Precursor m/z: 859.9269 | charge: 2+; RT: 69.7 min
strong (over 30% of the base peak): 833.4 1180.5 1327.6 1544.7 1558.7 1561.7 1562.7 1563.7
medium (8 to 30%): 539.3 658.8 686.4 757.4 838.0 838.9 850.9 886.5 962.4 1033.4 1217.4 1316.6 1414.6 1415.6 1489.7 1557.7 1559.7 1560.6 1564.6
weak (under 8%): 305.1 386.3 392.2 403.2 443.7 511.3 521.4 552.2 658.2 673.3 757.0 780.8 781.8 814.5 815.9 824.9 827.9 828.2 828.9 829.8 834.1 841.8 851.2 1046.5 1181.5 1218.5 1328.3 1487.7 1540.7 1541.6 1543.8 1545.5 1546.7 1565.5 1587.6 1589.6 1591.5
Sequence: [+304.2071]-SFFAEC[+57.0215]GNVVER
Match probability: 99%
Modified residues: a TMTpro tag on the N-terminus and carbamidomethylation on C6
Elemental formula: C69[13C]7H116N18[15N]2O23S
Calculated mass: 1717.8418 Da
Matched intensity: 43%
Protein: Acyl-CoA synthetase (KY5_2116, A0A291Q6R7)
Protein positions: 202-213
Taxon: Streptomyces formicae
Order not shown by the fragments: G7-N8
Ion assignments: 386.3 = y3-NH3 | 392.2 = b1 | 403.2 = y3 | 511.3 = a2 | 521.4 = b2-H2O | 539.3 = b2 | 658.2 = a3 | 673.3 = y6 | 686.4 = b3 | 757.4 = b4 | 833.4 = y7 | 850.9 = precursor-H2O^2 | 886.5 = b5 | 962.4 = y8 | 1033.4 = y9 | 1046.5 = b6 | 1180.5 = y10 | 1181.5 = y10+i | 1217.4 = b8 | 1218.5 = b8+i | 1316.6 = b9 | 1327.6 = y11 | 1415.6 = b10 | 1544.7 = b11 | 1545.5 = b11+i

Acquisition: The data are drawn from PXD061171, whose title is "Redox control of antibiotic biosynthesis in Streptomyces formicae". The sample was taken from Streptomyces formicae. Cleaved with trypsin. Precursors were fragmented using CID; instrument: Orbitrap Eclipse. MS2 resolution: low (0.5 m/z tolerance).